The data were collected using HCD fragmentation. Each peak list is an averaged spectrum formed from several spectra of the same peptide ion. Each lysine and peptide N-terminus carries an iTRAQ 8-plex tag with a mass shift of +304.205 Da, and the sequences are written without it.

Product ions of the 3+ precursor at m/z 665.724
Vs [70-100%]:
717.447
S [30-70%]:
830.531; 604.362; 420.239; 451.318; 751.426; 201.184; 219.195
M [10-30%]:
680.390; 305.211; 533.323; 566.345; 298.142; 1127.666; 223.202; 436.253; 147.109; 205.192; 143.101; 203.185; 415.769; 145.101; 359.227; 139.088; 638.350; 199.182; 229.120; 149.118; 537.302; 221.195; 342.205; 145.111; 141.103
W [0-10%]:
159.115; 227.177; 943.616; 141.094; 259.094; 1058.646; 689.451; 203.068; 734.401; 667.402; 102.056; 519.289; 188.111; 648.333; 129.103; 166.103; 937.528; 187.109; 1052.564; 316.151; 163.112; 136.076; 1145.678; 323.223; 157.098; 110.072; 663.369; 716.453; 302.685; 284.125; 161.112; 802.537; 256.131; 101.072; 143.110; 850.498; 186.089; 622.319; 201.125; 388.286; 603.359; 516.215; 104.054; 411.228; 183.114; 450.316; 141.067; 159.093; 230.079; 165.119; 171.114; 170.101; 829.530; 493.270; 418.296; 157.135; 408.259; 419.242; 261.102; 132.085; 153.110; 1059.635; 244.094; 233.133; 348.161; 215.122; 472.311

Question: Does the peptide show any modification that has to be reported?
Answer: Reportable modification: yes; deamidation on N1.

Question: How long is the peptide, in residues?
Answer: Residue count: 13.

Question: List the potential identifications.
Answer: N[+0.9840]LALLLDSVANDK
Reliability: secure, 99%
Other contenders: nothing close

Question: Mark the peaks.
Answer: 451.318 = y1, 566.345 = y2, 680.390 = y3, 751.426 = y4, 850.498 = y5, 937.528 = y6, 1052.564 = y7, 420.239 = b1, 533.323 = b2, 604.362 = b3, 717.447 = b4, 830.531 = b5, 943.616 = b6, 1058.646 = b7, 1145.678 = b8, 663.369 = y3-NH3, 734.401 = y4-NH3, 1127.666 = b8-H2O, 689.451 = a4, 802.537 = a5, 159.115 = int SV-CO, 171.114 = int VA, 186.089 = int AN, 187.109 = int SV, 199.182 = int LL-CO, 201.125 = int LD-CO, 203.068 = int DS, 227.177 = int LL, 229.120 = int LD, 230.079 = int ND, 298.142 = int LDS-H2O, 316.151 = int LDS, 342.205 = int LLD, 305.211 = tag ion, 1059.635 = b7 13C

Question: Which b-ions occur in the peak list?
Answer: b1, b2, b3, b4, b5, b6, b7 and b8.

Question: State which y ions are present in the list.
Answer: y1, y2, y3, y4, y5, y6 and y7.

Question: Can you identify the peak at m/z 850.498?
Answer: The peak at m/z 850.498 comes from y5, that is, the last 5 residues (VANDK), charge 1+.

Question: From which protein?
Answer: Cytosol non-specific dipeptidase (pepD, P15288), residues 297 to 309.